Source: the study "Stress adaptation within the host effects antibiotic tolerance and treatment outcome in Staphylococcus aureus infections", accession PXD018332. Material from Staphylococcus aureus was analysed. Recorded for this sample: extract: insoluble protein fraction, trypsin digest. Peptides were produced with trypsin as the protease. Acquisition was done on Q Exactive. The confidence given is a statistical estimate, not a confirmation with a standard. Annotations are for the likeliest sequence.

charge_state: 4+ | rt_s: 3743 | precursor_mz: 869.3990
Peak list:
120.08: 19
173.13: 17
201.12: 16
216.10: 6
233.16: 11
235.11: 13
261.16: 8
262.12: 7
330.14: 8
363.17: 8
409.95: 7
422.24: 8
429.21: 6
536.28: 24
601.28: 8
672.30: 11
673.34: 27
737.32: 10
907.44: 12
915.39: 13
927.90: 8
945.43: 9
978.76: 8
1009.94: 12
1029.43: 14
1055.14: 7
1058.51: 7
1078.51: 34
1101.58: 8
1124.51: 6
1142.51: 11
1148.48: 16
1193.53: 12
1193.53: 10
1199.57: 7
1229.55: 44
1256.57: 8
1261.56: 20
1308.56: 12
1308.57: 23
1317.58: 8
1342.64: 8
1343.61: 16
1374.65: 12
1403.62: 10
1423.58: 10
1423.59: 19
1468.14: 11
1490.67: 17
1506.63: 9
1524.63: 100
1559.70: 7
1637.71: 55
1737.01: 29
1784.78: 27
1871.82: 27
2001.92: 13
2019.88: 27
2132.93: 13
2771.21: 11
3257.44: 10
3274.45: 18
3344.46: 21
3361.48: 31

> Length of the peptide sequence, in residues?
Residue count: 32.

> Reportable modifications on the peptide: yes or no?
No, none.

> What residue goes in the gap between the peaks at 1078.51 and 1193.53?
Subtraction gives 115.02, which matches the residue mass of aspartate (D) (115.03).

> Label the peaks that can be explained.
422.24 (y3); 536.28 (y4); 673.34 (y5); 907.44 (y7); 1078.51 (y9); 1193.53 (y10); 1308.56 (y11); 1423.58 (y12); 1524.63 (y13); 1637.71 (y14); 1784.78 (y15); 1871.82 (y16); 1009.94 (y17 2+); 2132.93 (y18); 3274.45 (y30); 3361.48 (y31); 201.12 (b2); 1229.55 (b13); 1342.64 (b14); 1506.63 (y13-H2O); 927.90 (y16-NH3 2+); 1308.57 (y23-NH3 2+); 3257.44 (y30-NH3); 3344.46 (y31-NH3); 173.13 (a2); 233.16 (int. FI-CO); 235.11 (int. FS); 261.16 (int. FI); 262.12 (int. NF); 120.08 (imm(F))

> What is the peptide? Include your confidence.
1. ISGGGAVYHDTGNLNFSFITDDDGNSFHNFQK (almost certain)

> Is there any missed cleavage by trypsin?
No, none.

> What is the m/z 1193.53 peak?
The ion y10 gives the peak at m/z 1193.53; it corresponds to the last 10 residues (DGNSFHNFQK), charge 1+.

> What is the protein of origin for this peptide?
Lipoate--protein ligase 1 (SAV1028, A0A0H3JR16), residues 70 to 101.